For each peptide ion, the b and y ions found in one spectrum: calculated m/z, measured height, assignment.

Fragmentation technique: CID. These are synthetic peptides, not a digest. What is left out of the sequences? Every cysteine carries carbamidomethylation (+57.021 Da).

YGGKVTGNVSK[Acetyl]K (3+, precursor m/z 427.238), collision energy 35
136.07 13 imm(Y)
147.11 4 y1
221.09 6 b2
252.16 5 y4++
278.11 2 b3
303.67 2 b6++
309.18 3 y5++
317.22 3 y2
332.18 1 b7++
337.70 2 y6++
388.22 1 y7++
389.20 6 b8++
404.25 51 y3
406.21 14 b4
438.73 3 b9++
482.25 1 b10++
501.80 1 y9++
503.32 16 y4
505.28 3 b5
530.31 40 y10++
558.82 100 y11++
606.32 2 b6
617.36 1 y5
663.35 3 b7
674.38 2 y6
775.43 1 y7
777.39 9 b8

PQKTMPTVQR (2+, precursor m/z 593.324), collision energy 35
226.12 46 b2
303.18 8 y2
354.21 30 b3
442.24 5 b8++
455.26 11 b4
480.77 38 y8++
503.29 8 y4
506.27 11 b9++
544.80 24 y9++
586.30 38 b5
600.35 73 y5
683.35 3 b6
731.39 46 y6
784.40 5 b7
832.43 100 y7
883.47 5 b8
960.53 73 y8
1011.53 11 b9

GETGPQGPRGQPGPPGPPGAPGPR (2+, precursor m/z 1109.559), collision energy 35
426.25 8 y4
497.28 2 y5
627.27 1 b7
651.36 2 y7
748.41 11 y8
796.43 7 y17++
805.43 4 y9
824.94 5 y18++
880.43 9 b9
902.48 5 y10
937.45 12 b10
966.00 10 y21++
999.54 19 y11
1016.53 100 y22++
1056.56 8 y12
1065.51 20 b11
1081.05 1 y23++
1153.61 51 y13
1162.56 1 b12
1219.58 12 b13
1281.67 3 y14
1316.63 2 b14
1338.69 17 y15
1470.71 9 b16
1567.76 1 b17
1721.84 4 b19
1792.87 10 b20

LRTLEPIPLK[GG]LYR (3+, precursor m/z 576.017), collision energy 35
270.19 1 b2
338.18 5 y2
347.21 1 y4++
355.71 31 b6++
412.26 12 b7++
451.27 4 y3
452.27 100 y6++
460.78 3 b8++
484.32 5 b4
517.32 1 b9++
557.34 6 y8++
613.37 14 b5
638.39 2 b10++
693.40 5 y4
694.93 4 b11++
710.42 7 b6
776.47 3 b12++
806.49 3 y5
806.98 1 y12++
823.50 50 b7
903.54 39 y6

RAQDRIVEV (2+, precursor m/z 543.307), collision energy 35
228.15 2 b2
247.13 3 y2
314.17 21 b5++
356.20 7 b3
370.71 9 b6++
420.25 24 b7++
429.74 6 y7++
465.26 1 y8++
471.23 100 b4
484.77 60 b8++
615.38 78 y5
627.33 1 b5
730.41 4 y6
858.47 4 y7
929.51 10 y8